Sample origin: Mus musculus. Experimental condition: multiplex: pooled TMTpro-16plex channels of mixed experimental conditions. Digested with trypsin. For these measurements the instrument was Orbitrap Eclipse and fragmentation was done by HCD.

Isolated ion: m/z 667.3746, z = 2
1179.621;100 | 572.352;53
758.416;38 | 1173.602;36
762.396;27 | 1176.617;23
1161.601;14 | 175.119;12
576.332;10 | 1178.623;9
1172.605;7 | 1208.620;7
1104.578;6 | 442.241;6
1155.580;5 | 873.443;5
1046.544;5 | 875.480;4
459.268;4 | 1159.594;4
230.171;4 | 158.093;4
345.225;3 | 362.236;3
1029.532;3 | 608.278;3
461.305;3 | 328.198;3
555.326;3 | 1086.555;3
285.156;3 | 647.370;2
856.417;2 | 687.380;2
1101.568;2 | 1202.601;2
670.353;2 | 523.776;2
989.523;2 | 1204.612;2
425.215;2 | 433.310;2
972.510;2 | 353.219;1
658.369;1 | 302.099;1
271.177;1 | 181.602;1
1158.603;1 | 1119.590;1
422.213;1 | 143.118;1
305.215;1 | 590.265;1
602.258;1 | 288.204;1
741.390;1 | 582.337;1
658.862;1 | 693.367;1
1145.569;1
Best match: [+304.2071]-GVDADINGLR [very high, 99%]
Modifications: a TMTpro tag on the N-terminus | Chemical formula: C50[13C]7H97N15[15N]2O19 | Error: +1.8 ppm | Intensity explained: 46% | Backbone bonds with an ion: 9 of 9 | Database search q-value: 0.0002 | Protein: Keratin, type I cytoskeletal 9 (KRT9, P35527) | Taxon: Homo sapiens | Termini: one end was not made by the enzyme
Marked peaks:
175.119: y1
288.204: y2
345.225: y3
459.268: y4
572.352: y5
687.380: y6
758.416: y7
873.443: y8
972.510: y9
362.236: b1
461.305: b2
576.332: b3
647.370: b4
762.396: b5
875.480: b6
989.523: b7
1046.544: b8
158.093: y1-NH3
271.177: y2-NH3
328.198: y3-NH3
442.241: y4-NH3
555.326: y5-NH3
670.353: y6-NH3
741.390: y7-NH3
856.417: y8-NH3
433.310: a2
658.369: prec-H2O++
658.862: prec-NH3++
285.156: internal ING
302.099: internal DAD
305.215: tag ion